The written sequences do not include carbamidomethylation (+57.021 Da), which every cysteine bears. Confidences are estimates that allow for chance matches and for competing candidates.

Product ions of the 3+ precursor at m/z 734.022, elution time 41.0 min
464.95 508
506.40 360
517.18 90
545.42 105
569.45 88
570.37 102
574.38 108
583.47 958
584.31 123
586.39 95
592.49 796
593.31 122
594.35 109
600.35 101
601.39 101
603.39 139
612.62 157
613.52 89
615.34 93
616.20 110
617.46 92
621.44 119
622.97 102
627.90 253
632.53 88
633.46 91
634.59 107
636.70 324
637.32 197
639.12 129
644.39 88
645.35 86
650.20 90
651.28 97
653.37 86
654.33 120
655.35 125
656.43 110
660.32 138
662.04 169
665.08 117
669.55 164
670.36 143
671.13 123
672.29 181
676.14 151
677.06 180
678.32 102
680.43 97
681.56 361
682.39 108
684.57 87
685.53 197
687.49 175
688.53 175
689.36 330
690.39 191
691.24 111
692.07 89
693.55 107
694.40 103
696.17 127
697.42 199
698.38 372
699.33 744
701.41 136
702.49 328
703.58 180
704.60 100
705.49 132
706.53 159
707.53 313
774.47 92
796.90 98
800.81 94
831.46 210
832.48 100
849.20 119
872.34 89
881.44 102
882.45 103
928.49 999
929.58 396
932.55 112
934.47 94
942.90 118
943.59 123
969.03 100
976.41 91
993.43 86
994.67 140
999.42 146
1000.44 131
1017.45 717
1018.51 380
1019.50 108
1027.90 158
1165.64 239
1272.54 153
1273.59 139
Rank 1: TPVSTSVTDEPGTPGNEGDLVK (0.90)
Modifications: none | Theoretical neutral mass: 2199.0543 Da | Matched intensity: 29% | Bonds covered: 7 of 21 | Measured neutral mass: 2199.044 Da | Residues whose order the peaks leave open: T1-V7, T8-E10, P11-G12, E17-K22
Peak assignments:
| m/z | ion |
|---|---|
| 928.49 | y9 |
| 592.49 | y12++ |
| 1017.45 | b10 |
| 464.95 | y9++ |
| 929.58 | y9 M+1 |
| 1018.51 | b10 M+1 |
| 636.70 | b13++ |
| 831.46 | y8 |
| 685.53 | b14++ |
| 672.29 | b7 |
| 1272.54 | b13 |
| 1273.59 | b13 M+1 |
| 660.32 | y6 |
| 832.48 | y8 M+1 |
| 586.39 | b12++ |
| 774.47 | y7 |

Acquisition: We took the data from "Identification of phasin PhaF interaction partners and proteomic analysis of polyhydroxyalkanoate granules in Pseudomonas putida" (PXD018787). Sample source (organism): Pseudomonas putida KT2440. Sample conditions: strain: KT2440; material: PHA granules; medium: M63 nitrogen-limited minimal medium with 15 mM sodium octanoate; time: 24 hours; extract: sucrose gradient granule isolation. The protein sample was treated with trypsin for digestion. Instrument: LTQ Orbitrap Velos; fragmentation: CID. Fragments were measured at unit resolution, so match them within 0.5 m/z.